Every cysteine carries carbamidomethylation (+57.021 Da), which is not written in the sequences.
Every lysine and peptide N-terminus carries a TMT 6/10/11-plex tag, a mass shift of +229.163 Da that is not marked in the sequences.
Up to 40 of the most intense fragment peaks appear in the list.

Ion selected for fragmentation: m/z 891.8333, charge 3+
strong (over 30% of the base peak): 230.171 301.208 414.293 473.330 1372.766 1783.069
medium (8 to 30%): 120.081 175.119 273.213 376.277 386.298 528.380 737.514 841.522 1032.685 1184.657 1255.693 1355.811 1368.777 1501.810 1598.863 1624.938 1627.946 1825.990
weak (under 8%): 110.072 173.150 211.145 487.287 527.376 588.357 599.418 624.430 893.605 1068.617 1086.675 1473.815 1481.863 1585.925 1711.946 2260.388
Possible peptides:
1. AWLKEGGGDEPLNFLDPK | 0.99
Modified residues: only the fixed ones
Error: -0.1 ppm
Cleavages seen: 11 of 17
Protein's organism: Homo sapiens
Observed mass: 2672.478 Da
Order not fixed by the main ion series: L3-E5, G6-D9, F14-L15
Matched peaks:
120.081: imm(F)
211.145: internal PL
230.171: intact tag
273.213: a1
301.208: b1
376.277: y1
473.330: y2
487.287: b2
588.357: y3
1086.675: b5
1372.766: b9
1473.815: a10
1501.810: b10
1598.863: b11
1711.946: b12
1825.990: b13

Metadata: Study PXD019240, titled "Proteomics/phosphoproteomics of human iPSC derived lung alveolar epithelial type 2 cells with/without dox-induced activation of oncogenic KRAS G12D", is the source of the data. Sample origin: Homo sapiens. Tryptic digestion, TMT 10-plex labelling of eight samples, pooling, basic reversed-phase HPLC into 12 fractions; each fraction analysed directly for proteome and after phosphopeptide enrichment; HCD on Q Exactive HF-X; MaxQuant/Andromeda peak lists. The sample: strain: iPSC line with NKX2-1 GFP and SFTPC tdTomato reporters; material: iPSC-derived alveolar epithelial type 2 cells; genotype: doxycycline-inducible KRAS G12D in AAVS1; extract: whole proteome; tmt mix: doxycycline vs vehicle. Protease for the digest: trypsin. MS/MS acquired on Q Exactive HF-X. Fragment m/z values are singly charged equivalents where a charge could be assigned, and as recorded otherwise.